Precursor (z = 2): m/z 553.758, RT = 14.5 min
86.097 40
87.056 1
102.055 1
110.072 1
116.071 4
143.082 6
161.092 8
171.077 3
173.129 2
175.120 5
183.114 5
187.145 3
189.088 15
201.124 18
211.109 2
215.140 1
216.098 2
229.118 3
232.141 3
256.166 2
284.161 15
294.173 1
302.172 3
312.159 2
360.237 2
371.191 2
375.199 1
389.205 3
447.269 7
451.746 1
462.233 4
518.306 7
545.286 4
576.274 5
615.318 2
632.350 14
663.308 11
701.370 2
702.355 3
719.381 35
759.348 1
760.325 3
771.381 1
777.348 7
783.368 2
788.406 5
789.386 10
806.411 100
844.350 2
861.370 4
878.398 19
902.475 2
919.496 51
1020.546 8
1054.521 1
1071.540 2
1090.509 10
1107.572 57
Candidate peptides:
1) EVTNSNSAER, near certain, 99%
Modifications: none; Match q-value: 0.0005; Neutral mass: 1105.501 Da; Residues the ladder does not order: E1-V2, A8-E9
Fragment matches:
ion	m/z
immonium N	87.056
a1	102.055
y1	175.120
a2	201.124
b2-H2O	211.109
b2	229.118
a3	302.172
b3-H2O	312.159
y3	375.199
y4	462.233
y5	576.274
y6	663.308
y7-NH3	760.325
y7	777.348
y8-NH3	861.370
y8	878.398
Another precursor seems to contribute: STISSNASKGR (2+, m/z 554.29): b2 189.088, y2 232.141, y3 360.237, b4 389.205, y4 447.269, y5 518.306, y6 632.350, y7 719.381, y8 806.411, y9 919.496, y10 1020.546

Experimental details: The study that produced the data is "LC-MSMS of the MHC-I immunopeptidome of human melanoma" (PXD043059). The sample material stems from Homo sapiens. Sample conditions: extract: MHC class I immunoprecipitated peptides. The workflow contained no protease digestion step. Instrument = orbitrap.